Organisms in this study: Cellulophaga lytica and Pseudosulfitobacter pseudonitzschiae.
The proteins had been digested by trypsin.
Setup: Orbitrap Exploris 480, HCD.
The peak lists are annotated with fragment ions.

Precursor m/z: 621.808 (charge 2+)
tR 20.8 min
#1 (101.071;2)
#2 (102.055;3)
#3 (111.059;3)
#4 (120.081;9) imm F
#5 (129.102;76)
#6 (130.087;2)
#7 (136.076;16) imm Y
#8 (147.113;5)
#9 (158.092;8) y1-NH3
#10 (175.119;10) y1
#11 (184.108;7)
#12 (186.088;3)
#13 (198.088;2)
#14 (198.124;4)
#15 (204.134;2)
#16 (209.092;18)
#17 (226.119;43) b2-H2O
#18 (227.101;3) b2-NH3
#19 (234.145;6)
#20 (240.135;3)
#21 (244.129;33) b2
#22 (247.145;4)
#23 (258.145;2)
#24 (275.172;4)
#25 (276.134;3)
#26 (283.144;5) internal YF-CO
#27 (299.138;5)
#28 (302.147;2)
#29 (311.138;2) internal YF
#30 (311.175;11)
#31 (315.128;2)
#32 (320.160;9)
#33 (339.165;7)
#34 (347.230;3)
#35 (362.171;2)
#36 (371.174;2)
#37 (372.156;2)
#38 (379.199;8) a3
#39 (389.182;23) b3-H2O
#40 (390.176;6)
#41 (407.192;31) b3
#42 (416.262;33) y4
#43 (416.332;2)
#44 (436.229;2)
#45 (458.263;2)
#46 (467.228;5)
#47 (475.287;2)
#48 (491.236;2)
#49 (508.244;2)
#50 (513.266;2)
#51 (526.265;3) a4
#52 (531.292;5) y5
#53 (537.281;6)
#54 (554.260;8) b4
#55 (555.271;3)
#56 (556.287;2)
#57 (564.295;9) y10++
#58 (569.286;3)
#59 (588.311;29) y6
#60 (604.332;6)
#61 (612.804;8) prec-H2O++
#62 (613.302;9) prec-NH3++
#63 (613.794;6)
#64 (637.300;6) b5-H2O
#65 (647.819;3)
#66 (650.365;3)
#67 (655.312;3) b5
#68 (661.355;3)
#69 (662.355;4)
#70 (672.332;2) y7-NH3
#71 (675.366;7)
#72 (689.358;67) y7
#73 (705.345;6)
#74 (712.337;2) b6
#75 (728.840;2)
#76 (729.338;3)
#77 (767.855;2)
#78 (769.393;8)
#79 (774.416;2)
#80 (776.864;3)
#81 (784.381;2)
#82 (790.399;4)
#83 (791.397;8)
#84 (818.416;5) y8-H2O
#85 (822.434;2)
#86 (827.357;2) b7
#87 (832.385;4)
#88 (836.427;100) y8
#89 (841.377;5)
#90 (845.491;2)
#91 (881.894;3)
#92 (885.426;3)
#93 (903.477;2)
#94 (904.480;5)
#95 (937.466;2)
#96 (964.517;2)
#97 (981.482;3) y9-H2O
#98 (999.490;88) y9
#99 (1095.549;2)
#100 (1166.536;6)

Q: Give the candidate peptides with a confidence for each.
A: DKYFTGDGALR
Est. probability: 0.99

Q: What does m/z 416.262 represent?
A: m/z 416.262 corresponds to y4, i.e. the last 4 residues (GALR), charge 1+.